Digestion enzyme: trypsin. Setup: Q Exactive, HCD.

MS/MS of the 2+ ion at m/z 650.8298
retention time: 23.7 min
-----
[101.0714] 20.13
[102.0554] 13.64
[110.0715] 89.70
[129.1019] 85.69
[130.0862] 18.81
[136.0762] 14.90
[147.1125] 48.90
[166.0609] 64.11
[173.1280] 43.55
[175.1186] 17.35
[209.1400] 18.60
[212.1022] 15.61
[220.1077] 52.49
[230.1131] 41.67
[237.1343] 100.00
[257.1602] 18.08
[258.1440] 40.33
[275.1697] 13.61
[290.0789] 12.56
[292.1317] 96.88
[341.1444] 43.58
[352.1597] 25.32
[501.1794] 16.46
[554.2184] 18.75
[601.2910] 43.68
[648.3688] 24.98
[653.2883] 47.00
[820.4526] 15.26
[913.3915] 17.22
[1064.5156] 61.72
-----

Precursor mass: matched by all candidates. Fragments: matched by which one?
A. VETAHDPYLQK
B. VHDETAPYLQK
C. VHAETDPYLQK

Candidate B: VHDETAPYLQK.

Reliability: 0.99
Assigned peaks:
ion	m/z
b2	237.13
H immonium	110.07
y1-H2O	129.10
y9	1064.52
y1	147.11
b6	653.29
y10++	601.29
y2-NH3	258.14
b3	352.16
y5	648.37
Q immonium	101.07
y1-NH3	130.09
a2	209.14
y2-H2O	257.16
b8	913.39
y7	820.45
Y immonium	136.08
E immonium	102.06
y2	275.17